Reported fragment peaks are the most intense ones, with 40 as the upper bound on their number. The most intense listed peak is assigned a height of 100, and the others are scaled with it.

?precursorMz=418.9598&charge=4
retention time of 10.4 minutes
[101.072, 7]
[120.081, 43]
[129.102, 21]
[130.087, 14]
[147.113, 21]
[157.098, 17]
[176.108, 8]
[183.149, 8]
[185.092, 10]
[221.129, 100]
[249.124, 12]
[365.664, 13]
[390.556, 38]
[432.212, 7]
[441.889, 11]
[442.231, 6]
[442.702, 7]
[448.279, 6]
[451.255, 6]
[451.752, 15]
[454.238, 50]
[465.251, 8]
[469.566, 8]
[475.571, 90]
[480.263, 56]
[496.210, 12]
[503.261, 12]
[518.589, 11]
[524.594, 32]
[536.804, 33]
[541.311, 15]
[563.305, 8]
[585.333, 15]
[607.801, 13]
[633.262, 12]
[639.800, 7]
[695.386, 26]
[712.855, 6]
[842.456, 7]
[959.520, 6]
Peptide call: TFTVRPSPGPHSM(ox)DK 99%
Modifications: oxidation on M13 | Molecular formula: C72H113N21O23S | Calculated monoisotopic mass: 1671.8039 Da | Matched intensity: 54% | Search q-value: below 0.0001 | Source protein: Small ribosomal subunit protein eS4 (rps4e, P62428) | Protein positions: 27-41 | Protein's organism: Methanococcus maripaludis | Order taken from the database: V4-S7, P8-G9, S12-D14
Fragment annotation: 147.113 y1; 496.210 y4; 633.262 y5; 365.664 y6^2+; 442.702 y8^2+; 441.889 y12^3+; 712.855 y13^2+; 475.571 y13^3+; 524.594 y14^3+; 249.124 b2; 129.102 y1-18; 130.087 y1-17; 432.212 y4-64; 221.129 a2; 157.098 PS-28 internal; 185.092 PS internal; 120.081 imm F

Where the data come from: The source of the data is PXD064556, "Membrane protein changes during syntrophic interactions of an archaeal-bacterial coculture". The study covers Nitratidesulfovibrio vulgaris str. Hildenborough and Methanococcus maripaludis S2. Conditions of this sample: treatment: monoculture; material: whole cells; medium: CCMA medium, anaerobic, 37 °C; time: stationary phase. The digestion used trypsin. MS2 spectra: HCD, acquired on Orbitrap Exploris 480.